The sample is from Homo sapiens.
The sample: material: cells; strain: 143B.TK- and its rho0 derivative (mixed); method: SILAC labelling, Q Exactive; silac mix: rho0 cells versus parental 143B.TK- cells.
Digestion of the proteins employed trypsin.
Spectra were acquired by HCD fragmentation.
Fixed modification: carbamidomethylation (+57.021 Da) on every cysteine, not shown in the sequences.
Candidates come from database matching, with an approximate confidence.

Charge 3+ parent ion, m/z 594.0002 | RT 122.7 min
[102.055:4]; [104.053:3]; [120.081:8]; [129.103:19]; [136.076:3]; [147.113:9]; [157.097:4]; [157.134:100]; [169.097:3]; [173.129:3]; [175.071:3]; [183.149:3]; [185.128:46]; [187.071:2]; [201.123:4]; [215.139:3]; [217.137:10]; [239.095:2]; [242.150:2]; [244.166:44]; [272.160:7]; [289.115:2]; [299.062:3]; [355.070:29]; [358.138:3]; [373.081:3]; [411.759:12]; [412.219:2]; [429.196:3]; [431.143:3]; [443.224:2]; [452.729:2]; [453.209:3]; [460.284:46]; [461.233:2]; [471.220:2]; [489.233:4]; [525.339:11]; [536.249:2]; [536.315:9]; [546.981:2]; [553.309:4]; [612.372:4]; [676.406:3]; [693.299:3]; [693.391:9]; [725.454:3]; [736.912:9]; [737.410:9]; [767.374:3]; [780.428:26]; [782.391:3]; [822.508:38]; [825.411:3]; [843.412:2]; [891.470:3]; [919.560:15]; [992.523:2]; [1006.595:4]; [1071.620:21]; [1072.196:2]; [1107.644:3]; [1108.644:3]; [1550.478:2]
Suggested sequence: ALSSGGSITSPPLSPALPK
Chance of being right: 0.99
PTMs: none; Precursor error: +0.5 ppm; Intensity explained: 63%; Source protein: GRB10-interacting GYF protein 2 (GIGYF2, Q6Y7W6); Location: 17-35; Taxon: Homo sapiens
Matched peaks: [(147.113, "y1"), (244.166, "y2"), (525.339, "y5"), (612.372, "y6"), (725.454, "y7"), (822.508, "y8"), (411.759, "y8 2+"), (919.560, "y9"), (460.284, "y9 2+"), (1006.595, "y10"), (1107.644, "y11"), (185.128, "b2"), (272.160, "b3"), (129.103, "y1-H2O"), (157.134, "a2"), (169.097, "internal PA"), (173.129, "internal LS-CO"), (175.071, "internal SS"), (201.123, "internal LS"), (215.139, "internal IT"), (289.115, "internal SSGG"), (1108.644, "y11 isotope")]